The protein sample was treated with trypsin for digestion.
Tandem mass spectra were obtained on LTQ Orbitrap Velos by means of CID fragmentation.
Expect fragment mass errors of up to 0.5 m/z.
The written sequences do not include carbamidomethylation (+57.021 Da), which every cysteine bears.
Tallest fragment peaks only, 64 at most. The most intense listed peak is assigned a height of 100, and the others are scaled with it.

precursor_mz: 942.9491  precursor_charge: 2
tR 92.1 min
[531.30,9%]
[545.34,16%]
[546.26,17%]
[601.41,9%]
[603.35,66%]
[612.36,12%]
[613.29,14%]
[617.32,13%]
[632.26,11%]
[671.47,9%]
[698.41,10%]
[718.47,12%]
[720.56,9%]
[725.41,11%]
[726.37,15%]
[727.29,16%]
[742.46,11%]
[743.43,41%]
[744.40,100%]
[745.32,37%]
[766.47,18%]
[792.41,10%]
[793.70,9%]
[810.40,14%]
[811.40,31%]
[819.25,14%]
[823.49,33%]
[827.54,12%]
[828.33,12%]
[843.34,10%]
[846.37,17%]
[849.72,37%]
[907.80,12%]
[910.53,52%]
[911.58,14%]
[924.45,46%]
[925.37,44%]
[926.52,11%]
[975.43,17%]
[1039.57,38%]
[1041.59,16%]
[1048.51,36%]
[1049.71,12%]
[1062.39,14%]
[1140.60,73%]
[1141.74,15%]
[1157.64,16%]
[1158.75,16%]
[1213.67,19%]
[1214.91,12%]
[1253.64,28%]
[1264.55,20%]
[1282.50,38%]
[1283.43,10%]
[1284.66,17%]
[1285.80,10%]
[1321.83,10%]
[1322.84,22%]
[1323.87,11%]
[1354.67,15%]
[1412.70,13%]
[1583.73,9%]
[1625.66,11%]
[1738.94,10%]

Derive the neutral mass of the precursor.
The expression (m/z − 1.00728) × 2 evaluates to 1883.884 Da.

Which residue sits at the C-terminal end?
K, lysine.

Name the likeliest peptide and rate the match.
DWGGDTLTESGYPFVLK
P(correct): 0.99

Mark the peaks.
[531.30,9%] b5
[545.34,16%] unassigned
[546.26,17%] unassigned
[601.41,9%] unassigned
[603.35,66%] y5
[612.36,12%] unassigned
[613.29,14%] unassigned
[617.32,13%] unassigned
[632.26,11%] b6
[671.47,9%] unassigned
[698.41,10%] unassigned
[718.47,12%] unassigned
[720.56,9%] unassigned
[725.41,11%] unassigned
[726.37,15%] unassigned
[727.29,16%] b7-H2O
[742.46,11%] unassigned
[743.43,41%] unassigned
[744.40,100%] unassigned
[745.32,37%] unassigned
[766.47,18%] y6
[792.41,10%] y15++
[793.70,9%] unassigned
[810.40,14%] unassigned
[811.40,31%] unassigned
[819.25,14%] unassigned
[823.49,33%] y7
[827.54,12%] unassigned
[828.33,12%] b8-H2O
[843.34,10%] unassigned
[846.37,17%] b8
[849.72,37%] unassigned
[907.80,12%] unassigned
[910.53,52%] y8
[911.58,14%] y8 isotope
[924.45,46%] unassigned
[925.37,44%] unassigned
[926.52,11%] unassigned
[975.43,17%] b9
[1039.57,38%] y9
[1041.59,16%] unassigned
[1048.51,36%] unassigned
[1049.71,12%] unassigned
[1062.39,14%] b10
[1140.60,73%] y10
[1141.74,15%] y10 isotope
[1157.64,16%] unassigned
[1158.75,16%] unassigned
[1213.67,19%] unassigned
[1214.91,12%] unassigned
[1253.64,28%] y11
[1264.55,20%] b12-H2O
[1282.50,38%] b12
[1283.43,10%] b12 isotope
[1284.66,17%] unassigned
[1285.80,10%] unassigned
[1321.83,10%] unassigned
[1322.84,22%] unassigned
[1323.87,11%] unassigned
[1354.67,15%] y12
[1412.70,13%] unassigned
[1583.73,9%] y15
[1625.66,11%] b15
[1738.94,10%] b16

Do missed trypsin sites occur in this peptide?
No missed cleavages.